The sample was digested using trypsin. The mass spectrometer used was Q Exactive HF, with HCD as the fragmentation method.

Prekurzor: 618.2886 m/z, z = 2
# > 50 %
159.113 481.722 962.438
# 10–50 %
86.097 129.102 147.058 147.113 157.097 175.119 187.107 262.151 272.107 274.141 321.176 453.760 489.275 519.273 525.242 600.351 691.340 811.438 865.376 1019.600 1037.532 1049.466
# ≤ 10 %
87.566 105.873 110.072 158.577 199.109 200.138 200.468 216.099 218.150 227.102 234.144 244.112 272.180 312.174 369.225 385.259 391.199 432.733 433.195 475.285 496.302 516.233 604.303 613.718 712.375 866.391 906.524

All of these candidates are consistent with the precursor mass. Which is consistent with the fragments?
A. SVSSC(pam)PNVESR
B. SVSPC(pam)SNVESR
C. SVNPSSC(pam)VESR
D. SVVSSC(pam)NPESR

Choice B, SVSPC(pam)SNVESR. How many b and y ions match? 10 for A, 13 for B, 6 for C and 6 for D.

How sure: fairly high, 90%
Matched peaks:
a2+	159.113
y1+	175.119
b2+	187.107
int(PC(pam)-CO)	244.112
y2+	262.151
int(PC(pam))	272.107
b3+	274.141
y3+	391.199
y7++	433.195
y8++	481.722
y9-H2O++	516.233
y9++	525.242
y5+	604.303
y6+	691.340
y7+	865.376
y8+	962.438
y9+	1049.466